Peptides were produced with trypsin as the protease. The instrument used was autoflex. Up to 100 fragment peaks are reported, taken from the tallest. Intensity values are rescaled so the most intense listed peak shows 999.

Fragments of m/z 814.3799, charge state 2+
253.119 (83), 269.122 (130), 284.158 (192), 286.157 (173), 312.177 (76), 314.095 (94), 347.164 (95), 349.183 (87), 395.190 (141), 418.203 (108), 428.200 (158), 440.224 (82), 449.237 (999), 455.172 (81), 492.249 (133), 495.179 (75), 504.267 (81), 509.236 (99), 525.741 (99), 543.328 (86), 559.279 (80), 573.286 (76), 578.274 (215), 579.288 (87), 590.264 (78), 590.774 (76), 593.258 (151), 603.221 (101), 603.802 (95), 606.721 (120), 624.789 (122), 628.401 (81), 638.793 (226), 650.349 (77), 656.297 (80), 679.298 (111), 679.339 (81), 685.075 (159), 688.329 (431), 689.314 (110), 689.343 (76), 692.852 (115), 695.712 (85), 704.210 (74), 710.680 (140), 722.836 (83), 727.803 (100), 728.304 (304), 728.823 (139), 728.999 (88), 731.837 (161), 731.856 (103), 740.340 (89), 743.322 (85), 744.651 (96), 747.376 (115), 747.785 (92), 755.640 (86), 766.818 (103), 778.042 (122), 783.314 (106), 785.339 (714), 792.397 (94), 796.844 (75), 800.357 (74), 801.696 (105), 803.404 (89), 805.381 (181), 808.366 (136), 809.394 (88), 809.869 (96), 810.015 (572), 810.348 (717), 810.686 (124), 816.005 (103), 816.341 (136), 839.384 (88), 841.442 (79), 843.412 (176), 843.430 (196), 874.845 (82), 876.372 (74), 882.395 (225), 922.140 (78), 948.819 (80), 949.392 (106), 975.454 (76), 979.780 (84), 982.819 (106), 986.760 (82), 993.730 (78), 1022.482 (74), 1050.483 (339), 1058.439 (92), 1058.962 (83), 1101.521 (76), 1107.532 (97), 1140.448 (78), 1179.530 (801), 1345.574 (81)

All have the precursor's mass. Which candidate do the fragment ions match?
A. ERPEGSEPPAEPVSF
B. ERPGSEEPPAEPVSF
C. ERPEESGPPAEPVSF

Pick B, ERPGSEEPPAEPVSF. Count the b and y ions that match: 14 for A, 16 for B and 13 for C.

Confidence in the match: almost certain
Fragment ions:
y4: 449.237
b11: 1179.530
b7: 785.339
b13^2: 688.329
b10: 1050.483
b12^2: 638.793
b8: 882.395
y5: 578.274
y8: 843.430
PVS internal: 284.158
precursor-H2O^2: 805.381
b14^2: 731.837
EPPA internal: 395.190
b2-NH3: 269.122
b10^2: 525.741
y2: 253.119
b14-H2O^2: 722.836
b4: 440.224
b6: 656.297
b11^2: 590.264
y10: 1101.521
a10: 1022.482